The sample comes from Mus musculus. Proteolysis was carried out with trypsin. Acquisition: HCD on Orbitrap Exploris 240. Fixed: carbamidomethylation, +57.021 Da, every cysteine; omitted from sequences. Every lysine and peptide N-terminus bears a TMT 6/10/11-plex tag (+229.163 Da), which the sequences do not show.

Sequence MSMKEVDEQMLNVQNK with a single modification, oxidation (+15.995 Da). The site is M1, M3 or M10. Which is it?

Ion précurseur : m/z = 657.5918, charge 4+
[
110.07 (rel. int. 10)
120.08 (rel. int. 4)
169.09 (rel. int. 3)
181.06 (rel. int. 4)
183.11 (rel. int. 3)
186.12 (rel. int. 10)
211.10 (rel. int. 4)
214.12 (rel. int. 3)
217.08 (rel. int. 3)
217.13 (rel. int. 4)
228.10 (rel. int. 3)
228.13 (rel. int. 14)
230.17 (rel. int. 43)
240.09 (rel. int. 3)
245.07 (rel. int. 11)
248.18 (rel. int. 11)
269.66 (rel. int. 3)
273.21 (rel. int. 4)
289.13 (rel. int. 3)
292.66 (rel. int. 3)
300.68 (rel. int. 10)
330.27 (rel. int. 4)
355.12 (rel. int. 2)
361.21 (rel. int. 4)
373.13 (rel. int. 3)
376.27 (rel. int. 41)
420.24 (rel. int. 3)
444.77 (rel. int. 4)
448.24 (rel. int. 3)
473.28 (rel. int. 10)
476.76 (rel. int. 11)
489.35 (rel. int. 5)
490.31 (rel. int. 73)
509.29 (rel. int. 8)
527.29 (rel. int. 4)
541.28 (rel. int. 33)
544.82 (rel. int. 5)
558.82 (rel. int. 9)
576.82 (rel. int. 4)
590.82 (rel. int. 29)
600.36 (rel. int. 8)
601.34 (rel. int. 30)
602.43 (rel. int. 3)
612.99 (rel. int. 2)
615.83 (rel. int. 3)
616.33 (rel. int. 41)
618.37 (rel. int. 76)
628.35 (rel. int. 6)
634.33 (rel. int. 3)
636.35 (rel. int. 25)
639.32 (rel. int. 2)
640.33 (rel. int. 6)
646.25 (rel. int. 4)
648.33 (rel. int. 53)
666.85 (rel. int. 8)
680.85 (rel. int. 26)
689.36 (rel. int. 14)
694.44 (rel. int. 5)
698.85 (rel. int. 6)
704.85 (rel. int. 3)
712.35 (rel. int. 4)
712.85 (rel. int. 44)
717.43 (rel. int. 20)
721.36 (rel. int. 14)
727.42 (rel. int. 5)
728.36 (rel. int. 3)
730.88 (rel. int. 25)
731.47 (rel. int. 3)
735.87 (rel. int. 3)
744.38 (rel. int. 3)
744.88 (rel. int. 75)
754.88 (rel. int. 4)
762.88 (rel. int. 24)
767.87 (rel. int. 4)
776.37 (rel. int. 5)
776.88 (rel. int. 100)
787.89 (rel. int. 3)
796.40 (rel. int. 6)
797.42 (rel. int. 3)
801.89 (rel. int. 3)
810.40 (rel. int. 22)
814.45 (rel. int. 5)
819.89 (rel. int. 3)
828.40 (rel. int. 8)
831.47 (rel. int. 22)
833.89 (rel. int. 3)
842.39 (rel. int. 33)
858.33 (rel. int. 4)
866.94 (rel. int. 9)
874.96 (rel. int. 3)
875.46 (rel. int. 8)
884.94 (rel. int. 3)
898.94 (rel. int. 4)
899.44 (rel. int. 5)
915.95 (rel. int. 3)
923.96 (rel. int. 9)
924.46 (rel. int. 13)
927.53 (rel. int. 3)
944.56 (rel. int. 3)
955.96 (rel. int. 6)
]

site: M3 | peptide: MSM[Oxidation]KEVDEQMLNVQNK. For b1+ at 361.21 and b2+ at 448.24, M3 gives a match and placement on M1 gives none. The assignment to M3 agrees with b7++ at 648.33, b8++ at 712.85 and b9++ at 776.88, while the assignment to M10 does not.

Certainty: 95%
Identified fragments: 186.12 (internal NV-CO); 214.12 (internal NV); 217.08 (internal DE-CO); 228.13 (internal LN); 230.17 (tag ion); 245.07 (internal DE); 355.12 (internal DEQ-H2O); 361.21 (b1+); 373.13 (internal DEQ); 376.27 (y1+); 420.24 (a2+); 448.24 (b2+); 473.28 (y2-NH3+); 476.76 (b4++); 490.31 (y2+); 541.28 (b5++); 590.82 (b6++); 600.36 (y3-H2O+); 601.34 (y3-NH3+); 618.37 (y3+); 639.32 (b7-H2O++); 648.33 (b7++); 666.85 (y9++); 712.85 (b8++); 717.43 (y4+); 721.36 (internal SM[Oxidation]KE); 767.87 (b9-H2O++); 776.88 (b9++); 814.45 (y5-NH3+); 831.47 (y5+); 833.89 (b10-NH3++); 842.39 (b10++); 898.94 (b11++); 899.44 (b11++ M+1); 927.53 (y6-NH3+); 944.56 (y6+); 955.96 (b12++)